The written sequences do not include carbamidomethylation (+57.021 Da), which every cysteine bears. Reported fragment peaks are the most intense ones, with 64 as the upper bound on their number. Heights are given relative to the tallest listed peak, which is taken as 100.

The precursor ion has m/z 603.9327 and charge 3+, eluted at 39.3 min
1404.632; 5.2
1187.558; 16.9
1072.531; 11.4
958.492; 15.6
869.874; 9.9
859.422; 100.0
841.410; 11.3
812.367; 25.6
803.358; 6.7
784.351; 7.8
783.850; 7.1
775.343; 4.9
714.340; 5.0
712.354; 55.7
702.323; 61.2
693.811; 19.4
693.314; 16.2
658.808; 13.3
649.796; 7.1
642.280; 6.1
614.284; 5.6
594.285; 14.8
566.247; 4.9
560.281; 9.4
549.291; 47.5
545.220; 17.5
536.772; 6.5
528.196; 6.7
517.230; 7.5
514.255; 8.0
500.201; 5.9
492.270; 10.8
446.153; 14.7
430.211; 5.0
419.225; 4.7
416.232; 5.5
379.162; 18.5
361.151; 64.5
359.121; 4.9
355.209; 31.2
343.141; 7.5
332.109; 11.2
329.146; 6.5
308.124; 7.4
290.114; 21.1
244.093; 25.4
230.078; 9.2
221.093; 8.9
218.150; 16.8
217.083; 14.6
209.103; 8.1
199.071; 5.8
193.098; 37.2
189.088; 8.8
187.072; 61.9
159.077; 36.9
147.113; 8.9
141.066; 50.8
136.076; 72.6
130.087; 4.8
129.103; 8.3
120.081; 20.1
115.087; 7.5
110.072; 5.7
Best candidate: ADGYSEN(deam)NVFYGHHAK (confidence 95%)
Modifications: deamidation on N7; Formula: C80H108N22O27; Calculated mass: 1808.7754 Da; Precursor mass error: +0.5 ppm; Share of listed intensity explained: 78%; Bond coverage: 15 of 15; Measured neutral mass: 1808.776 Da
Peak identities:
1404.632; 5.2 (n/a)
1187.558; 16.9 (y10)
1072.531; 11.4 (y9)
958.492; 15.6 (y8)
869.874; 9.9 (y15(2+))
859.422; 100.0 (y7)
841.410; 11.3 (n/a)
812.367; 25.6 (y14(2+))
803.358; 6.7 (y14-H2O(2+))
784.351; 7.8 (y13(2+)+i)
783.850; 7.1 (y13(2+))
775.343; 4.9 (y13-NH3(2+))
714.340; 5.0 (n/a)
712.354; 55.7 (y6)
702.323; 61.2 (y12(2+))
693.811; 19.4 (y12-NH3(2+))
693.314; 16.2 (y12-H2O(2+))
658.808; 13.3 (y11(2+))
649.796; 7.1 (y11-H2O(2+))
642.280; 6.1 (n/a)
614.284; 5.6 (n/a)
594.285; 14.8 (y10(2+))
566.247; 4.9 (n/a)
560.281; 9.4 (n/a)
549.291; 47.5 (y5)
545.220; 17.5 (n/a)
536.772; 6.5 (y9(2+))
528.196; 6.7 (n/a)
517.230; 7.5 (n/a)
514.255; 8.0 (n/a)
500.201; 5.9 (n/a)
492.270; 10.8 (y4)
446.153; 14.7 (SEN(deam)N internal)
430.211; 5.0 (y7(2+))
419.225; 4.7 (n/a)
416.232; 5.5 (n/a)
379.162; 18.5 (n/a)
361.151; 64.5 (n/a)
359.121; 4.9 (EN(deam)N internal)
355.209; 31.2 (y3)
343.141; 7.5 (n/a)
332.109; 11.2 (SEN(deam) internal)
329.146; 6.5 (N(deam)NV internal)
308.124; 7.4 (GYS internal)
290.114; 21.1 (GYS-H2O internal)
244.093; 25.4 (b3)
230.078; 9.2 (N(deam)N internal)
221.093; 8.9 (GY internal)
218.150; 16.8 (y2)
217.083; 14.6 (SE internal)
209.103; 8.1 (HA internal)
199.071; 5.8 (SE-H2O internal)
193.098; 37.2 (GY-CO internal)
189.088; 8.8 (SE-CO internal)
187.072; 61.9 (b2)
159.077; 36.9 (a2)
147.113; 8.9 (y1)
141.066; 50.8 (n/a)
136.076; 72.6 (Y immonium)
130.087; 4.8 (y1-NH3)
129.103; 8.3 (y1-H2O)
120.081; 20.1 (F immonium)
115.087; 7.5 (n/a)
110.072; 5.7 (H immonium)

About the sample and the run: The biological material was derived from Homo sapiens. Fragmentation: HCD.